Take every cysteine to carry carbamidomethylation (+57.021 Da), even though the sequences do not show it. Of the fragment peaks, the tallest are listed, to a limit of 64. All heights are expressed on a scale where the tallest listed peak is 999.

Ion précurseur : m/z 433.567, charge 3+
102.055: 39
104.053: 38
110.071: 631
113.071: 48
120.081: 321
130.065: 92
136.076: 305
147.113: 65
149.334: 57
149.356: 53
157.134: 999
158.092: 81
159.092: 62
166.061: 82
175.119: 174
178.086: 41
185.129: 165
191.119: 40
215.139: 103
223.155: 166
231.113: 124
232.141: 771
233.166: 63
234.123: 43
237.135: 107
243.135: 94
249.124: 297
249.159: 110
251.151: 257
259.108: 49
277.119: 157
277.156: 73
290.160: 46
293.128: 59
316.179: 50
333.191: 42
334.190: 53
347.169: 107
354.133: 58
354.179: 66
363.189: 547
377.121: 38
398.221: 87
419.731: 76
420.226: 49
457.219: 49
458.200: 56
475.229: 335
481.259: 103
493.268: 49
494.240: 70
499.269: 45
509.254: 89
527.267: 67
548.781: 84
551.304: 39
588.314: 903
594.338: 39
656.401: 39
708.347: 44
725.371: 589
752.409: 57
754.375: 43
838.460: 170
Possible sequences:
1. ALEFLHLQDGR 0.99
Mods: none
Elemental formula: C58H91N17O17
Intensity explained: 77%
Cleavages seen: 9 of 10
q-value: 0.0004
Taxon: Zalophus californianus
Neutral mass: 1297.679 Da
What each peak is: 102.055 Imm-E, 110.071 Imm-H, 120.081 Imm-F, 157.134 a(2), 158.092 y(1)-NH3, 175.119 y(1), 185.129 b(2), 215.139 LE-CO internal, 223.155 LH-CO internal, 232.141 y(2), 243.135 LE internal, 249.124 EF-CO internal, 251.151 LH internal, 259.108 EF-H2O internal, 277.119 EF internal, 347.169 y(3), 354.179 y(6)-H2O++, 363.189 y(6)++, 398.221 FLH internal, 419.731 y(7)++, 457.219 y(4)-H2O, 458.200 y(4)-NH3, 475.229 y(4), 493.268 y(8)++, 494.240 HLQD internal, 527.267 EFLH internal, 548.781 y(9)-H2O++, 588.314 y(5), 708.347 y(6)-NH3, 725.371 y(6), 838.460 y(7)

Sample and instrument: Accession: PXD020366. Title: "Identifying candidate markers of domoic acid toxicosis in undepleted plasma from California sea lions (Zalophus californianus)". The specimen is from Zalophus californianus. Experimental condition: material: plasma, undepleted. Proteins were proteolysed with trypsin. The instrument in this experiment was Orbitrap Fusion Lumos.